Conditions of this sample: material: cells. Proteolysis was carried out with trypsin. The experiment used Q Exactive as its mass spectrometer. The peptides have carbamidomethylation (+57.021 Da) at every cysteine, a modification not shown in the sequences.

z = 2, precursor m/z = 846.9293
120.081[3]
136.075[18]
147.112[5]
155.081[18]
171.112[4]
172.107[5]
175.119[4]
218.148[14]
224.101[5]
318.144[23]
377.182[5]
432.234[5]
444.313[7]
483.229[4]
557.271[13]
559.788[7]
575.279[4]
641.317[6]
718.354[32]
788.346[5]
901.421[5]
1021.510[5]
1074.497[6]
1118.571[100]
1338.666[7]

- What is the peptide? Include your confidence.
  LGSPGYPDDEAFLLAK (99%)

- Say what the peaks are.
  - imm F, 120.081
- imm Y, 136.075
- y1, 147.112
- internal-PG, 155.081
- b2, 171.112
- y2, 218.148
- internal-PGY, 318.144
- y4, 444.313
- b6-H2O, 557.271
- y10^2, 559.788
- b6, 575.279
- y11^2, 641.317
- y13^2, 718.354
- y9, 1021.510
- y10, 1118.571